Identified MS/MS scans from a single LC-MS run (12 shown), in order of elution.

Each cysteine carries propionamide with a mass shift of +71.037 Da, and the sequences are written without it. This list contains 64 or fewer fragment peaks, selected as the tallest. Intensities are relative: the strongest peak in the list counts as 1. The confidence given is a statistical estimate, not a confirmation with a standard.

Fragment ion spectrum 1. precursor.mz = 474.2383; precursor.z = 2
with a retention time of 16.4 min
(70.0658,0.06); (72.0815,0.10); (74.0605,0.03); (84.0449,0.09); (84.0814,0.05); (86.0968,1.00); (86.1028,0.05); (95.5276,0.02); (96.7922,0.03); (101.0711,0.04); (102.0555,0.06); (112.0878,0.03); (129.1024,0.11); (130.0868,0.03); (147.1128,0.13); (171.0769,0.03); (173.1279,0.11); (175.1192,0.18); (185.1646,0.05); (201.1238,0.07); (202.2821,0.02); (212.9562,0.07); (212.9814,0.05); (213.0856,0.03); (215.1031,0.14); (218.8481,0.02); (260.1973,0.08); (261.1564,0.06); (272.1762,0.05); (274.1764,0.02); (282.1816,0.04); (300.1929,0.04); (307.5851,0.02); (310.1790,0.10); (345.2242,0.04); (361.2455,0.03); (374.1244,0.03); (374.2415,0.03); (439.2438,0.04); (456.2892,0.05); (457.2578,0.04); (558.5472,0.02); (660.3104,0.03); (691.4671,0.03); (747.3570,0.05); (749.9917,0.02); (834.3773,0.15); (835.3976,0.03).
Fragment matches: 84.04 = immonium E-H2O, 84.08 = immonium K-NH3, 86.10 = immonium L/I, 102.06 = immonium E, 129.10 = y1-H2O, 130.09 = y1-NH3, 147.11 = y1, 173.13 = a2, 201.12 = b2, 261.16 = y2, 374.24 = y3, 747.36 = y6, 834.38 = y7
First choice: ISDEEINK (confident)
Chemical formula: C39H66N10O17 | Matched intensity: 54% | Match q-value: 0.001 | Stretches of unproven order: D3-E5

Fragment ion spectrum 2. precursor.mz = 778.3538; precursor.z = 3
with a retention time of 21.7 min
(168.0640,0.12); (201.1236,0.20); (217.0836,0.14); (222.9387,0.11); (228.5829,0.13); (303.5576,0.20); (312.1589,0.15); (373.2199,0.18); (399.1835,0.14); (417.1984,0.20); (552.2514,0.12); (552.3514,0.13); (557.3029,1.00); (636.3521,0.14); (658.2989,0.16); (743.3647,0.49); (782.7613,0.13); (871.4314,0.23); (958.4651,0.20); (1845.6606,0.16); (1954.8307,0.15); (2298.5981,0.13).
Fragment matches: 201.12 = b2, 217.08 = SE internal, 312.16 = b3-H2O, 373.22 = y3, 399.18 = b4-H2O, 417.20 = b4, 557.30 = y5, 658.30 = b7, 743.36 = y7, 871.43 = y8, 958.47 = y9
First choice: LSESPGSPNSSSSGTSQGEPSPTR (probable)
Chemical formula: C92H149N29O42 | Matched intensity: 67% | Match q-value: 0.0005 | Protein's organism: Bos taurus | Stretches of unproven order: L1-S2, E3-S4, P5-S7, P8-T15, G18-E19, P20-S21, P22-R24

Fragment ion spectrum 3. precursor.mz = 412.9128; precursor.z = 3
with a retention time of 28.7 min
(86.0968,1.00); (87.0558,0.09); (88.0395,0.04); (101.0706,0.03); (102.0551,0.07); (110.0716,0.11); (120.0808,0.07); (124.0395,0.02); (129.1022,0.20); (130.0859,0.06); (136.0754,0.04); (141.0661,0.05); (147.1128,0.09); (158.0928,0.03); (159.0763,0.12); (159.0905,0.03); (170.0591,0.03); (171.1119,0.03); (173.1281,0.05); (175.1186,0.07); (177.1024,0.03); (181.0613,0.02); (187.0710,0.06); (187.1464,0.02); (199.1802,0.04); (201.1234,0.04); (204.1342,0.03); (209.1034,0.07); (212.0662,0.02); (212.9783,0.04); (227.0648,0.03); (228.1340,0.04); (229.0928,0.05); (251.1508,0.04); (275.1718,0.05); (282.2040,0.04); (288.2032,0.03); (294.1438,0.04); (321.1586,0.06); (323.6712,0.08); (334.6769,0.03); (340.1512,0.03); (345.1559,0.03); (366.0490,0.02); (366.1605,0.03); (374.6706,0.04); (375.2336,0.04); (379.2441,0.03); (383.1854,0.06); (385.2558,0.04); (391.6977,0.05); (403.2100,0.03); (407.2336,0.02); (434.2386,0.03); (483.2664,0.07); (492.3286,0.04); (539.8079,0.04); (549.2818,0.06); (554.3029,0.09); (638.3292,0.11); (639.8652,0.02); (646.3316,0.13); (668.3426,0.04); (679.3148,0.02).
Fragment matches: 86.10 = immonium L/I, 110.07 = immonium H, 158.09 = y1-NH3, 175.12 = y1, 288.20 = y2, 323.67 = y5++, 375.23 = y3, 379.24 = b3, 407.23 = prec-NH3+++, 492.33 = b4, 549.28 = y4, 646.33 = y5
First choice: KIHLVPCSLR (confident)
Chemical formula: C55H97N17O13S | Matched intensity: 40% | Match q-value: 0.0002 | Protein's organism: Bos taurus | Stretches of unproven order: K1-H3

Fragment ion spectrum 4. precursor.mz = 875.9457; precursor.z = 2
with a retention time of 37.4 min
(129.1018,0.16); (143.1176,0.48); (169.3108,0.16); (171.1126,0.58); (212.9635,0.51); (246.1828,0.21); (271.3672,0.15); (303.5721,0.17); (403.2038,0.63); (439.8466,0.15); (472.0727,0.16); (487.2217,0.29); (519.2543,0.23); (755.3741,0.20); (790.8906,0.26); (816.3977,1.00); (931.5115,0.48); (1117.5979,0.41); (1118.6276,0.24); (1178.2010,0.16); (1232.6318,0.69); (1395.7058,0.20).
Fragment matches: 129.10 = y1-H2O, 143.12 = a2, 171.11 = b2, 246.18 = y2, 519.25 = b5, 755.37 = y13++, 790.89 = y14++, 931.51 = y8, 1117.60 = y10, 1232.63 = y11, 1395.71 = y12
First choice: AVANYDSVEEGEKIVK (probable)
Chemical formula: C76H123N19O28 | Matched intensity: 52% | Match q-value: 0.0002 | Stretches of unproven order: A1-V2, S7-V8, E9-I14, V15-K16

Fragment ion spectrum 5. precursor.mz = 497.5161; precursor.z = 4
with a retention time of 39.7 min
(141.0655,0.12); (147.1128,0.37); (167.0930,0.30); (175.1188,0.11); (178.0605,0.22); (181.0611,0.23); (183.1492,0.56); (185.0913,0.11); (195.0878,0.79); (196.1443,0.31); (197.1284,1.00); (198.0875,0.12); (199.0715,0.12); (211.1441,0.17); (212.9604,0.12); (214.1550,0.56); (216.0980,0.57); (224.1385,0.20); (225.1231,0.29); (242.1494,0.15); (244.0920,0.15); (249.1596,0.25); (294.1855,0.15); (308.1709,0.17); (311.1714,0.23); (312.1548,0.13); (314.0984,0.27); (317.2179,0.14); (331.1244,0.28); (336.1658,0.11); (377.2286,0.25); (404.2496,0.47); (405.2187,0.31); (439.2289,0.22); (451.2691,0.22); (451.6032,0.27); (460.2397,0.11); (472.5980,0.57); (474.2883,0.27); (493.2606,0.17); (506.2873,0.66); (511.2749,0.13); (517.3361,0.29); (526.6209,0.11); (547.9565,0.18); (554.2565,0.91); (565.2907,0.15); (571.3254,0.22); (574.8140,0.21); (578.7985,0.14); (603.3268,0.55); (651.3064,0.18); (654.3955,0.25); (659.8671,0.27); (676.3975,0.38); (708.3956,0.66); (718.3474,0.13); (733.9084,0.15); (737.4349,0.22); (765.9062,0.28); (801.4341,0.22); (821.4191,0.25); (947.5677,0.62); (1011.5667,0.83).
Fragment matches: 147.11 = y1, 167.09 = GH-CO internal, 183.15 = PI-CO internal, 195.09 = GH internal, 198.09 = SQ-H2O internal, 211.14 = PI internal, 214.16 = a2, 216.10 = SQ internal, 224.14 = b2-H2O, 225.12 = b2-NH3, 242.15 = b2, 244.09 = QD internal, 308.17 = IGH internal, 311.17 = b3-H2O, 312.15 = b3-NH3, 317.22 = y3, 331.12 = SQD internal, 404.25 = y4, 439.23 = b4-H2O, 472.60 = y13+++, 474.29 = y9-CH4SO++, 493.26 = prec-NH3++++, 506.29 = y9++, 517.34 = y5, 554.26 = b5-H2O, 571.33 = y11-CH4SO++, 574.81 = y10++, 603.33 = y11++, 651.31 = b6-H2O, 654.40 = y6, 659.87 = y12++, 676.40 = y13-CH4SO++, 708.40 = y13++, 733.91 = y14-CH4SO++, 737.43 = y7-CH4SO, 765.91 = y14++, 801.43 = y7, 821.42 = b8-H2O, 947.57 = y9-CH4SO, 1011.57 = y9
First choice: QLSQDPIGHPIM(ox)HLSGIK (confident)
Chemical formula: C87H143N25O26S | Matched intensity: 73% | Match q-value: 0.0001 | Protein's organism: Bos taurus | Stretches of unproven order: Q1-L2, S3-Q4, P10-I11, G16-I17

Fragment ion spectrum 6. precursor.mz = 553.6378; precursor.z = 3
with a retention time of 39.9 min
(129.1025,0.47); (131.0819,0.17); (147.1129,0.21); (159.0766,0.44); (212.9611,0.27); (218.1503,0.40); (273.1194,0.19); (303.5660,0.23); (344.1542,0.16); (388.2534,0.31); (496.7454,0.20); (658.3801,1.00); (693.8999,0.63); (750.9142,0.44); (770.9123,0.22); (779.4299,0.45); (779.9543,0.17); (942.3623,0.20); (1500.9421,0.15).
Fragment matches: 129.10 = y1-H2O, 131.08 = a2, 147.11 = y1, 159.08 = b2, 218.15 = y2, 273.12 = b3, 344.15 = b4, 388.25 = y4, 658.38 = y13++, 693.90 = y14++, 750.91 = y15++, 770.91 = y16-NH3++, 779.43 = y16++
First choice: TGNAGSRLACGVIGIAK (probable)
Chemical formula: C69H123N23O22S | Matched intensity: 81% | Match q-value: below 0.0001 | Stretches of unproven order: G5-I13, G14-I15

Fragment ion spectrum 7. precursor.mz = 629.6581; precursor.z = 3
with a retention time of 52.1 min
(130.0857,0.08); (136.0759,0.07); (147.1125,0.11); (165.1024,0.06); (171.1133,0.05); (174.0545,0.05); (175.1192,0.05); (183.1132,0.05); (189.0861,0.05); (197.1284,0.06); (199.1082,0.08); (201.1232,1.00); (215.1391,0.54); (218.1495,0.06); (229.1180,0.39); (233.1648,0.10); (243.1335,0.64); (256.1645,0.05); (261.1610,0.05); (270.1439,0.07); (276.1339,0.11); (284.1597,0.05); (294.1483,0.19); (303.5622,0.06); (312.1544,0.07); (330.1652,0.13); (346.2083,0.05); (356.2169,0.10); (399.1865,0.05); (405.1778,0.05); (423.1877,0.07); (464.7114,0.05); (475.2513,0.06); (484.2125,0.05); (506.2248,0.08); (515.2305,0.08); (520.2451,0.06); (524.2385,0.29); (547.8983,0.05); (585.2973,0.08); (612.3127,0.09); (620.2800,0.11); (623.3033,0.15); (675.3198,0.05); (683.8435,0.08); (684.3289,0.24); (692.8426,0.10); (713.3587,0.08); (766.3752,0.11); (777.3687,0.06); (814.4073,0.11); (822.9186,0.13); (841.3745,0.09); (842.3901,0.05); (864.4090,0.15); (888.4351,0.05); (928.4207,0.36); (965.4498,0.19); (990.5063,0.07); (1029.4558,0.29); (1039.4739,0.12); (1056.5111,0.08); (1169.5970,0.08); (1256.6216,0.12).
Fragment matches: 130.09 = y1-NH3, 147.11 = y1, 201.12 = y2-NH3, 215.14 = a2, 218.15 = y2, 233.16 = LF-CO internal, 243.13 = b2, 261.16 = LF internal, 276.13 = FQ internal, 346.21 = y3, 356.22 = b3, 475.25 = y4, 520.25 = y9-NH3++, 585.30 = y10++, 612.31 = y5, 683.84 = y12-H2O++, 684.33 = y12-NH3++, 692.84 = y12++, 713.36 = y6, 766.38 = y13++, 814.41 = y7, 822.92 = y14++, 1039.47 = y9-NH3, 1056.51 = y9, 1169.60 = y10, 1256.62 = y11
First choice: LELFQSLQNTTHEQAK (confident)
Chemical formula: C82H131N23O28 | Matched intensity: 53% | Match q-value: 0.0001 | Protein's organism: Bos taurus | Stretches of unproven order: L1-E2, Q8-N9

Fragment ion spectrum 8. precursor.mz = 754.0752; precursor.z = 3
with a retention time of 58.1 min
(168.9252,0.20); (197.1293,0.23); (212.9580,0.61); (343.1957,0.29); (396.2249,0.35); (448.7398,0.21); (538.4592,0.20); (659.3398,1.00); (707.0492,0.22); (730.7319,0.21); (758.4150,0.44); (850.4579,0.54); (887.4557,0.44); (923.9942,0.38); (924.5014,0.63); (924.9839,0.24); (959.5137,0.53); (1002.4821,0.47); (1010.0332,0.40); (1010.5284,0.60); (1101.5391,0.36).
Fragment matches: 343.20 = b4, 396.22 = b5-H2O, 659.34 = y7, 758.42 = y8, 850.46 = y16++, 887.46 = y9, 923.99 = y17++, 924.50 = y17++ iso1, 959.51 = y18++, 1002.48 = y10, 1010.03 = y19++, 1010.53 = y19++ iso1, 1101.54 = y11
First choice: AAVTAFWGKVKVDEVGGEALGR (probable)
Chemical formula: C102H162N28O30 | Matched intensity: 75% | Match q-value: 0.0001 | Protein's organism: Bos taurus | Stretches of unproven order: A1-V3, W7-K11, G16-R22

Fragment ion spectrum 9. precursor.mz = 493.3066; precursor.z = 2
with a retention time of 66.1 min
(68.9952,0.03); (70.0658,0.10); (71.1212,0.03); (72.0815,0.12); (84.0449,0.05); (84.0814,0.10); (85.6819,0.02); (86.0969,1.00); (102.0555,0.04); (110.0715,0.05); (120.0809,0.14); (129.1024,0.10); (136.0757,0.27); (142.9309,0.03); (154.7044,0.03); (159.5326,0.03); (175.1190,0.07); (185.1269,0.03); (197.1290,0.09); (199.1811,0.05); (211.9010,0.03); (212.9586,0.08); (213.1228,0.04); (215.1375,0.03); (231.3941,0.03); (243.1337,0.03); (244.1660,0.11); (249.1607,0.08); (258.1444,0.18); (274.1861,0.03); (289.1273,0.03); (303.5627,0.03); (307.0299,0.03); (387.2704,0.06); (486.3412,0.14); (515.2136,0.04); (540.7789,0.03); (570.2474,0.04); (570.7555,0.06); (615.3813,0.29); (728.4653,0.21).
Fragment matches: 72.08 = immonium V, 84.04 = immonium E-H2O, 86.10 = immonium L/I, 102.06 = immonium E, 175.12 = y1, 215.14 = LE-CO internal, 243.13 = LE internal, 258.14 = b3, 274.19 = y2, 387.27 = y3, 486.34 = y4, 615.38 = y5, 728.47 = y6
First choice: SGLLEVLVR (confident)
Chemical formula: C44H80N12O13 | Matched intensity: 57% | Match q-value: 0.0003 | Protein's organism: Bos taurus | Stretches of unproven order: S1-L3

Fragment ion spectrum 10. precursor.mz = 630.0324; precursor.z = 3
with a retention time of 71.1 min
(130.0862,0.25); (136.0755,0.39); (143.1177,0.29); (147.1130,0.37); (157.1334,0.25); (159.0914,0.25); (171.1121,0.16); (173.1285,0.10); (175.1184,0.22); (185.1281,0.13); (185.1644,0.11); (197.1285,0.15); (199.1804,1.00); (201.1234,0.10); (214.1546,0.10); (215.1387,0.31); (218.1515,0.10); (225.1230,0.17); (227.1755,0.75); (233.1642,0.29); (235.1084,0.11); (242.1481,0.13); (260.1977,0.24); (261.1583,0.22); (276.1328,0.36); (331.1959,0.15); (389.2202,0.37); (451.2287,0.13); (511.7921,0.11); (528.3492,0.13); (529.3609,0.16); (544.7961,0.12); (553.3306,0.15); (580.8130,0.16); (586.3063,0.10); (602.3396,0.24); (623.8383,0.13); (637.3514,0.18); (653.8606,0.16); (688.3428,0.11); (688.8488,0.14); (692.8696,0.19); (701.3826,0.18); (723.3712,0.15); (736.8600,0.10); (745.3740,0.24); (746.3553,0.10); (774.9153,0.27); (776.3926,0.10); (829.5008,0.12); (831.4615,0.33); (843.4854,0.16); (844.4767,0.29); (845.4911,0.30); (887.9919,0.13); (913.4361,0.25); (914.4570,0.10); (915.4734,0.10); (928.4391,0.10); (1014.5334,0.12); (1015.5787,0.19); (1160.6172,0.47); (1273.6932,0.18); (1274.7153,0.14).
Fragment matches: 130.09 = y1-NH3, 147.11 = y1, 199.18 = a2, 227.18 = b2, 260.20 = y2, 389.22 = LFQ internal, 580.81 = y10++, 637.35 = y11++, 692.87 = y12-NH3++, 701.38 = y12++, 774.92 = y13++, 829.50 = y7, 831.46 = y14++, 887.99 = y15++, 1160.62 = y10, 1273.69 = y11
First choice: ILLFQISEDVNKVELK (confident)
Chemical formula: C87H146N20O26 | Matched intensity: 39% | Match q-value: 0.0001 | Protein's organism: Bos taurus | Stretches of unproven order: S7-D9, V10-E14

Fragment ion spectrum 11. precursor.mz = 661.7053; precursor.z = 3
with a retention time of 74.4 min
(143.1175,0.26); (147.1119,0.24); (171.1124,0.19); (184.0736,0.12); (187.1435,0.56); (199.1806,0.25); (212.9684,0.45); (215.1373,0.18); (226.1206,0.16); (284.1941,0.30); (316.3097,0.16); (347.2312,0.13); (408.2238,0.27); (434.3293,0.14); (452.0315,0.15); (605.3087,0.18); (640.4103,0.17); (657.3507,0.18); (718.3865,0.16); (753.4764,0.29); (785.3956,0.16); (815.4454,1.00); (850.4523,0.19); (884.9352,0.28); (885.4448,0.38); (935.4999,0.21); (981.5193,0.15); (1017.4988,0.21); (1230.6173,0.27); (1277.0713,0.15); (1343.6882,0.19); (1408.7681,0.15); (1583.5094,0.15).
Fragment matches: 143.12 = a2, 147.11 = y1, 171.11 = b2, 284.19 = b3, 347.23 = y3, 408.22 = y7++, 605.31 = y5, 640.41 = b6, 718.39 = y6, 753.48 = b7, 785.40 = y14-NH3++, 815.45 = y7, 850.45 = y15++, 935.50 = y17++, 1017.50 = y9, 1230.62 = y11, 1343.69 = y12
First choice: LGIIDKIVNSDPIEESIK (confident)
Chemical formula: C88H151N21O30 | Matched intensity: 55% | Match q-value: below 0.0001 | Protein's organism: Bos taurus | Stretches of unproven order: I4-K6, V8-N9, S10-D11, S16-I17

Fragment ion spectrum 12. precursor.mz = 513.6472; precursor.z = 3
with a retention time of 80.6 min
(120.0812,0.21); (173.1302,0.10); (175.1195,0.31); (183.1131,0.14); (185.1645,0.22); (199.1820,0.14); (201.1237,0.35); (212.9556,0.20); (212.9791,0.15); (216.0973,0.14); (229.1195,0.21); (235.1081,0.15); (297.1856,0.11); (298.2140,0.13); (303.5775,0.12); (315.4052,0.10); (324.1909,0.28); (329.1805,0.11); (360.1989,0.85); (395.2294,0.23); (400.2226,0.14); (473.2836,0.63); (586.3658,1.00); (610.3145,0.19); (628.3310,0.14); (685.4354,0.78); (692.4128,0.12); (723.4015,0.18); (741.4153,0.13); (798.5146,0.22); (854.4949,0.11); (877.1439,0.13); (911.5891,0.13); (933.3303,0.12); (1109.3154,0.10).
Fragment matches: 175.12 = y1, 201.12 = a2, 216.10 = SQ internal, 229.12 = b2, 324.19 = b3-H2O, 329.18 = SQL internal, 360.20 = y3, 395.23 = b4-H2O, 473.28 = y4, 586.37 = y5, 610.31 = b6-H2O, 628.33 = b6, 685.44 = y6, 723.40 = b7-H2O, 741.42 = b7, 798.51 = y7, 854.49 = b8
First choice: EVLASQLLVLIGQR (confident)
Chemical formula: C69H123N19O20 | Matched intensity: 70% | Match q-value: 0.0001 | Protein's organism: Bos taurus | Stretches of unproven order: E1-V2, L3-Q6, G12-Q13

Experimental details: Sample: Bos taurus. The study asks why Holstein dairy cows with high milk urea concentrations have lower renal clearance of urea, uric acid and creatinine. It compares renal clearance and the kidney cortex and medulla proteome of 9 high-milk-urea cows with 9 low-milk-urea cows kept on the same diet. Experimental condition: strain: German Holstein; material: kidney cortex and medulla; medium: total mixed ration, 15% crude protein. Digestion was done with trypsin. The data come from Q Exactive HF.